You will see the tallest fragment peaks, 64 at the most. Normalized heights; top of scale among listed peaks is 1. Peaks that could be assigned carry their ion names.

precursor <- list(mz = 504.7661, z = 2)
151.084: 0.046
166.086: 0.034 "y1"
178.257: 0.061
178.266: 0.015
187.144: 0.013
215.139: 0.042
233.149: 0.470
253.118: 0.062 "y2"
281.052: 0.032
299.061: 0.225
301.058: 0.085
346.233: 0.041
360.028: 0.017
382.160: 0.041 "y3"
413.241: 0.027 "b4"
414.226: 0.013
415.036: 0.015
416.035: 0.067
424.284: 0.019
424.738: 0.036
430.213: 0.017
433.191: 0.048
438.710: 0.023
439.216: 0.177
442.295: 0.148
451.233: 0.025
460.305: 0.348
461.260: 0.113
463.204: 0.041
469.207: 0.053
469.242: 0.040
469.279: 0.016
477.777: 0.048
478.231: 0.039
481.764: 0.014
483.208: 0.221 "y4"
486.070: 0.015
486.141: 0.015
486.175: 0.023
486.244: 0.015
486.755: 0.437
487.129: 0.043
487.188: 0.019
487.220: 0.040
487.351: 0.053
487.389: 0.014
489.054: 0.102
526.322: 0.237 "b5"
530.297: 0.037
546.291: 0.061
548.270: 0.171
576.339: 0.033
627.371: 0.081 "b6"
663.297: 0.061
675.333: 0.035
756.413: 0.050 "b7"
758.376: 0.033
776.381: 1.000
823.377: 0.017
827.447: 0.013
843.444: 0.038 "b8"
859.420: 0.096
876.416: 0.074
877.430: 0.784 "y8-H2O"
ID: IAVEITESF
Confidence in the match: 99%
PTMs: none; Chemical formula: C46H73N9O16; Calculated mass: 1007.5175 Da; Intensity explained: 25%; Backbone bonds with an ion: 5 of 8; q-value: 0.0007; Observed mass: 1007.518 Da

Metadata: Sample from Homo sapiens. Experimental condition: material: brain tumor tissue; clinical group: medulloblastoma; extract: HLA class I immunoprecipitation (W6/32). No protease was added before measurement. Instrument: Orbitrap Fusion Lumos; fragmentation: CID.